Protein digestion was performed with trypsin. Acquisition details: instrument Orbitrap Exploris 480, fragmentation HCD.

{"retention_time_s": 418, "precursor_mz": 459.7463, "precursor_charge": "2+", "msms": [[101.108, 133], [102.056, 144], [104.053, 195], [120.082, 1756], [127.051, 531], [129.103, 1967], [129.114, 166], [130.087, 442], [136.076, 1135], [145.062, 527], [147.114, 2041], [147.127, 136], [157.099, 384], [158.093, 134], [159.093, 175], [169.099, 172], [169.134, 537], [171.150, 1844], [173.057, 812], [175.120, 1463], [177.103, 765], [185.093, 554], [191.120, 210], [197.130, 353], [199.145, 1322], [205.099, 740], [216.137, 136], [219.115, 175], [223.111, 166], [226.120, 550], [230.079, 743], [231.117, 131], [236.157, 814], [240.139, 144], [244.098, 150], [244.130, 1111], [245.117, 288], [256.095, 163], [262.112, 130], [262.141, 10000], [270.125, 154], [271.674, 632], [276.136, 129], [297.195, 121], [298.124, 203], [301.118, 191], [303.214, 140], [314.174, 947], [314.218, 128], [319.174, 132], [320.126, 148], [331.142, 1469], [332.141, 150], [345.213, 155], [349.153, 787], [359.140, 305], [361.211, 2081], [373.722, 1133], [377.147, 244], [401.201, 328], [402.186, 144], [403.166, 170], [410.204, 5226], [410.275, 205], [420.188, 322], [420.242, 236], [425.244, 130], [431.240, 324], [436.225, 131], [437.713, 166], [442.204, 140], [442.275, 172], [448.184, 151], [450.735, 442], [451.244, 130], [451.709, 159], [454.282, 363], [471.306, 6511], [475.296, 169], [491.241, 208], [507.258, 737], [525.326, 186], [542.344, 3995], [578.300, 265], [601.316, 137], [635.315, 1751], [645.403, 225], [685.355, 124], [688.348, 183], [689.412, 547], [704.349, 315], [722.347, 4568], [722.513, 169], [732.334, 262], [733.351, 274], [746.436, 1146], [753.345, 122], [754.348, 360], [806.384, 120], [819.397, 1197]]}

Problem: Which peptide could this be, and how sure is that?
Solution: GDGFAPAKR
Estimated probability: 99%

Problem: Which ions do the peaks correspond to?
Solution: 175.120: y_1 | 303.214: y_2 | 471.306: y_4 | 236.157: y_4²⁺ | 542.344: y_5 | 271.674: y_5²⁺ | 689.412: y_6 | 345.213: y_6²⁺ | 746.436: y_7 | 373.722: y_7²⁺ | 431.240: y_8²⁺ | 173.057: b_2 | 230.079: b_3 | 377.147: b_4 | 448.184: b_5 | 158.093: y_1-NH3 | 454.282: y_4-NH3 | 359.140: b_4-H2O | 145.062: a_2 | 349.153: a_4 | 420.188: a_5 | 450.735: prec-H2O²⁺ | 276.136: GFA internal | 297.195: PAK internal | 320.126: DGF internal | 101.108: imm. K | 120.082: imm. F | 129.114: imm. R

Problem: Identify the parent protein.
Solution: Ribosomal RNA small subunit methyltransferase A (rsmA, A0A4V0YQU4, Solidesulfovibrio carbinolicus), residues 13 to 21.

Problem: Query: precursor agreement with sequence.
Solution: The theoretical m/z is 459.7432, which gives an error of +6.7 ppm.